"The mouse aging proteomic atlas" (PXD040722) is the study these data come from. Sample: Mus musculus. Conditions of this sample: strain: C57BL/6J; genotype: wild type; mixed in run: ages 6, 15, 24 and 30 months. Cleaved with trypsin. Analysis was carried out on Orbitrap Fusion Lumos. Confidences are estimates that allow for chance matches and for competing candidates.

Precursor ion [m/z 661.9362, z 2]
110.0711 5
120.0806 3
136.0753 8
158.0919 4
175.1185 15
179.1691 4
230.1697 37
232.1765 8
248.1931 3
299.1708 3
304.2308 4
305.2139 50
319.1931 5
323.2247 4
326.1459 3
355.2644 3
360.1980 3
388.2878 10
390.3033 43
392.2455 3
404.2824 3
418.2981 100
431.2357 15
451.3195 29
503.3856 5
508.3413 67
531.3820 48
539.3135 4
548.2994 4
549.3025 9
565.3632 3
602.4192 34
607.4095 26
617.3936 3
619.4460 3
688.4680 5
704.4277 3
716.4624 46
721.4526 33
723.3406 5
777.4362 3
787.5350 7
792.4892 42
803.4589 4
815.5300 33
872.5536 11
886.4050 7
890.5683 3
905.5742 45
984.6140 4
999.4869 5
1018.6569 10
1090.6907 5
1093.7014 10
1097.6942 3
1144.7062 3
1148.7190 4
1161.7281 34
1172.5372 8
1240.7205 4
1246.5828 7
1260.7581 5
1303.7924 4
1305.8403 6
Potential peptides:
#1 [TMTpro]-IIANVGK[TMTpro] (prob. 99%)
Calculated mass: 1321.8579 Da | Error: -0.0 ppm | Backbone bonds with an ion: 6 of 6 | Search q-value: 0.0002 | Protein: Protein mono-ADP-ribosyltransferase PARP9 (Parp9, Q8CAS9) | Protein positions: 170-176 | Taxon: Mus musculus | Measured neutral mass: 1321.858 Da
Marked peaks: 299.1708 [internal IAN], 305.2139 [tag ion], 390.3033 [a1], 418.2981 [b1], 451.3195 [y1], 503.3856 [a2], 508.3413 [y2], 531.3820 [b2], 602.4192 [b3], 607.4095 [y3], 688.4680 [a4], 704.4277 [y4-NH3], 716.4624 [b4], 721.4526 [y4], 787.5350 [a5], 792.4892 [y5], 815.5300 [b5], 872.5536 [b6], 905.5742 [y6]